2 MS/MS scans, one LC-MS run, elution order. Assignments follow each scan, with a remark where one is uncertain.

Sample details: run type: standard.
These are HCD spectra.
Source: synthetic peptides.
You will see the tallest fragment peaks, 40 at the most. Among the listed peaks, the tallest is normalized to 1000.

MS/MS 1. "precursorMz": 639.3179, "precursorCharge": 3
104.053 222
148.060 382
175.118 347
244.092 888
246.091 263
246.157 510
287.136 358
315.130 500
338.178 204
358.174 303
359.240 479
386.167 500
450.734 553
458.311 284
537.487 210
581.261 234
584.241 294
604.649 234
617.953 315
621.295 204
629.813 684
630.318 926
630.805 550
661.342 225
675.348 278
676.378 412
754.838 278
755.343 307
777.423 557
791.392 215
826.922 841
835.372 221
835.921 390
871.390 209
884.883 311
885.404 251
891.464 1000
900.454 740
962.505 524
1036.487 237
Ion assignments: M immonium 104.053; b2 246.091; y6(2+) 338.178; y9(2+) 450.734; y6 675.348; y16-H2O(2+) 826.922; y9 900.454
Matches:
#1 MNPVYSPVQPGAPYGNPK | 0.60

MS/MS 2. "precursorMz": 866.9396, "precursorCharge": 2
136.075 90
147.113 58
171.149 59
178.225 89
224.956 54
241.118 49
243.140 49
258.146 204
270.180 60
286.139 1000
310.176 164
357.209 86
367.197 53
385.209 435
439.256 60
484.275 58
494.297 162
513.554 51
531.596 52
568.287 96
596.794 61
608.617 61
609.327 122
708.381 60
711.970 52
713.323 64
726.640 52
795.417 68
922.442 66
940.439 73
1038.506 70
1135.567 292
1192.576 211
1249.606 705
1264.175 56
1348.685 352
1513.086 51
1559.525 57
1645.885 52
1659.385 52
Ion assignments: Y immonium 136.075; y1 147.113; a3 258.146; int GLV 270.180; b3 286.139; y2 310.176; b4-H2O 367.197; b4 385.209; b5 484.275; y4 494.297; y11(2+) 568.287; y12(2+) 596.794; y5 609.327; y6 708.381; y7 795.417; y10 1038.506; y11 1135.567; y12 1192.576; y13 1249.606; y14 1348.685
Matches:
#1 DGLVVGGPGDASVDAIYK | 0.99
Modifications: none | Calculated monoisotopic mass: 1731.8679 Da